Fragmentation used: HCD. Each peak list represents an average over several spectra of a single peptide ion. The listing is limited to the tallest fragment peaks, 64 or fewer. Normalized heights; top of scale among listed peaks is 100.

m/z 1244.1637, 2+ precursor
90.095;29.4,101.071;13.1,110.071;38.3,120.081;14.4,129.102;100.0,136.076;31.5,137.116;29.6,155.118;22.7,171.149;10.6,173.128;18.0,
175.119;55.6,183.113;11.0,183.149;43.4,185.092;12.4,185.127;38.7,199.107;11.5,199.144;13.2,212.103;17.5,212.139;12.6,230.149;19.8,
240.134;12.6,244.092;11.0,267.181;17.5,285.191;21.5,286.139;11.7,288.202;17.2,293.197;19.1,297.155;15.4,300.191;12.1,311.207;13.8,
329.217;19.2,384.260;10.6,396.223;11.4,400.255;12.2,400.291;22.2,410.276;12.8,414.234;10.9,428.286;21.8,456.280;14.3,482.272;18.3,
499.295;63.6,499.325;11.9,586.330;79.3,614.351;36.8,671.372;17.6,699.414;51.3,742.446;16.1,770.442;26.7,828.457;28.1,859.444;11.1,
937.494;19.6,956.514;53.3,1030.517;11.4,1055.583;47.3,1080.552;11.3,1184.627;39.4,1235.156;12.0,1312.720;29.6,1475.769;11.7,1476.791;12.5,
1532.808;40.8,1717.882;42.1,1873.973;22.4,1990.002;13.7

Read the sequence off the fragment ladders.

Converting the precursor at m/z 1244.1637 (2+) to neutral mass gives 2486.313 Da.

The y ions, taken from the C-terminus, build up from water plus a proton (19.018):
y1 175.119: +156.101 = R
y2 288.202: +113.083 = L/I
y4 499.295: +211.093 = a gap, perhaps N + P
y5 586.330: +87.035 = S
y6 699.414: +113.084 = L/I
y7 828.457: +129.043 = E
y8 956.514: +128.057 = Q
y9 1055.583: +99.069 = V
y10 1184.627: +129.044 = E
y11 1312.720: +128.093 = K
y13 1532.808: +220.088 = a gap, perhaps G + Y
y15 1717.882: +185.074 = a gap, perhaps A + N, or G + Q
y(n) 1873.973: +156.091 = a gap, perhaps R, or G + V
Between the last y ion and the whole peptide (MH+): 613.35 = an unassigned stretch

Beginning at a proton (1.007), read the b ions from the N-terminus:
b2 230.149: +229.142 = a gap, perhaps K + T
b3 329.217: +99.068 = V
b4 428.286: +99.069 = V
b5 499.325: +71.039 = A
b6 614.351: +115.026 = D
b7 671.372: +57.021 = G
b8 770.442: +99.070 = V

Sequence with mass gaps: <gap 229.142>VVADGV<gap 185.074><gap 220.088>KEVQELS<gap 211.093>LR. I and L are not distinguished.

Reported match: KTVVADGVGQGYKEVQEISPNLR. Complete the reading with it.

Gap 229.142 -> KT (229.143)
Gap 185.074 -> GQ (185.080)
Gap 220.088 -> GY (220.085)
Gap 211.093 -> PN (211.096)
Peptide mass: 2486.313 Da (calculated).

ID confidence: 99%
Peaks accounted for:
  101.071 imm Q
  136.076 imm Y
  171.149 VV-CO internal
  175.119 y1
  185.092 SP internal
  199.144 VV internal
  212.103 PN internal
  212.139 b2-H2O
  230.149 b2
  244.092 ADG internal
  286.139 VAD internal
  288.202 y2
  300.191 TVV internal
  311.207 b3-H2O
  329.217 b3
  400.291 a4
  410.276 b4-H2O
  428.286 b4
  482.272 y4-NH3
  499.295 y4
  499.325 b5
  586.330 y5
  614.351 b6
  671.372 b7
  699.414 y6
  742.446 a8
  770.442 b8
  828.457 y7
  859.444 y15^2+
  937.494 y17^2+
  956.514 y8
  1030.517 y19^2+
  1055.583 y9
  1184.627 y10
  1235.156 prec-H2O^2+
  1312.720 y11
  1532.808 y13
  1717.882 y15
  1873.973 y17